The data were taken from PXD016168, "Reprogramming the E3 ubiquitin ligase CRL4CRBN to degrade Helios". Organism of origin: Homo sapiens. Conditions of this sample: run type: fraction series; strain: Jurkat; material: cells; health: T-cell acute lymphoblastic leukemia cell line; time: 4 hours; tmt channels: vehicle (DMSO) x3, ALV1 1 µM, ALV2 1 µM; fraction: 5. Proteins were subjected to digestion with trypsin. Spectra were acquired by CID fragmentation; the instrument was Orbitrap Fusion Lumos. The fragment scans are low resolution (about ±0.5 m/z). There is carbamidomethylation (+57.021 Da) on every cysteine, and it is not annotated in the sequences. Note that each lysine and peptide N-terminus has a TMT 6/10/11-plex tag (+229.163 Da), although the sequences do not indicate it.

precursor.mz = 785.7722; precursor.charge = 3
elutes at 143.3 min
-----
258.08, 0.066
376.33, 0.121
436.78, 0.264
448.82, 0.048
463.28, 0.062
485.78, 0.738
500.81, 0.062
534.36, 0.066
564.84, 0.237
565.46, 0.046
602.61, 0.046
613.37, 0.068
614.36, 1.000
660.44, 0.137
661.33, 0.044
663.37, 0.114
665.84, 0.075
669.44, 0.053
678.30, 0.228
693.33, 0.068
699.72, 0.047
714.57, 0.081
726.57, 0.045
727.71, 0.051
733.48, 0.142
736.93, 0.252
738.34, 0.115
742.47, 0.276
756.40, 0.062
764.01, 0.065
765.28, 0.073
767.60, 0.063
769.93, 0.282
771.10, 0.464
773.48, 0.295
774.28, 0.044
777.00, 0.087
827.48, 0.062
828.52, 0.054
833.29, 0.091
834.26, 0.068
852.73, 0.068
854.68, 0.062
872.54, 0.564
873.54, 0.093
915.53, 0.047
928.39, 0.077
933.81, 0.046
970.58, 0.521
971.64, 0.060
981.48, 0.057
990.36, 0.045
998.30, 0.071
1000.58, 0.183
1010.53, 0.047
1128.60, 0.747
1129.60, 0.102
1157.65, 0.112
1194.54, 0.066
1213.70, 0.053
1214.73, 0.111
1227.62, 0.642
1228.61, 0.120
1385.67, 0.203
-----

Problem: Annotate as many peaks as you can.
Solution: [(376.33, "y1+ +K"), (463.28, "y2+ +S"), (534.36, "y3+ +A"), (663.37, "y4+ +E"), (873.54, "y6+ +PI"), (970.58, "y7+ +P"), (485.78, "y7++"), (1227.62, "y9+ +PC"), (614.36, "y9++"), (678.30, "y10++ +Q"), (660.44, "b4+"), (773.48, "b5+ +L"), (872.54, "b6+ +V"), (436.78, "b6++"), (1000.58, "b7+ +Q"), (1128.60, "b8+ +Q"), (564.84, "b8++"), (613.37, "b9++ +P"), (1385.67, "b10+ +C"), (693.33, "b10++"), (669.44, "y10-H2O++"), (981.48, "b16-H2O++"), (661.33, "b4+ isotope"), (971.64, "y7+ isotope"), (1129.60, "b8+ isotope"), (1228.61, "y9+ isotope")]

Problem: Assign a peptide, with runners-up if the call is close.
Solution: SLTELVQQPCPPIEASK
Est. probability: 0.99

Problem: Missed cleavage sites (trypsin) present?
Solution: None were missed.

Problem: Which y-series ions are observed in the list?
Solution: y1, y2, y3, y4, y6, y7, y9 and y10.

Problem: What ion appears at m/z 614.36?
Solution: The identity of the m/z 614.36 peak is y9++: the last 9 residues (PCPPIEASK), charge 2+.